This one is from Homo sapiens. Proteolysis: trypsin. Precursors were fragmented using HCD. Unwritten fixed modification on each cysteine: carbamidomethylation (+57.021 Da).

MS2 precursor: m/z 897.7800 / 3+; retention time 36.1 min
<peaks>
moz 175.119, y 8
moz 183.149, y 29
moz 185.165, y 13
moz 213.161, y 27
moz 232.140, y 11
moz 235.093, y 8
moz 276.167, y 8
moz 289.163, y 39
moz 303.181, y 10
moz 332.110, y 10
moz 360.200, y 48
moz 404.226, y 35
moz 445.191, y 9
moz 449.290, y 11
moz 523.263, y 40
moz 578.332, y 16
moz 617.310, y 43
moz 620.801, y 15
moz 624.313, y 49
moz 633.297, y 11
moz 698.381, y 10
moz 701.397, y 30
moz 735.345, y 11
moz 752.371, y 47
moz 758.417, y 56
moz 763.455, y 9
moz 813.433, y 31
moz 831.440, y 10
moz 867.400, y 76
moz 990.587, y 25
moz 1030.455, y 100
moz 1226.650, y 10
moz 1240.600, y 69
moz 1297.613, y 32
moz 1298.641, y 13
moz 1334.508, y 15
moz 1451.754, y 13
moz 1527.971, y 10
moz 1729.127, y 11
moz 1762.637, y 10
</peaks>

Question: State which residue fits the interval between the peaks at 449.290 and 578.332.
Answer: The distance between the peaks is 129.042, which fits the residue mass of glutamate (E), 129.043.

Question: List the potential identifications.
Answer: VLVHEGKQVMADSGPIYDQTYAGGR
Match confidence: confident

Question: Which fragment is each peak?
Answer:
  175.119 y1
  232.140 y2
  289.163 y3
  360.200 y4
  523.263 y5
  624.313 y6
  752.371 y7
  867.400 y8
  1030.455 y9
  1240.600 y11
  620.801 y11^2
  1297.613 y12
  213.161 b2
  449.290 b4
  578.332 b5
  763.455 b7
  990.587 b9
  831.440 b16^2
  735.345 y7-17
  185.165 a2

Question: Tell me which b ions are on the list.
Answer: b2, b4, b5, b7, b9 and b16.

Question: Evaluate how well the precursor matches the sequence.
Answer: Expected m/z 897.7780; deviation +2.2 ppm.

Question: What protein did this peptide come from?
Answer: Thrombospondin-2 (THBS2, P35442), residues 1125 to 1149.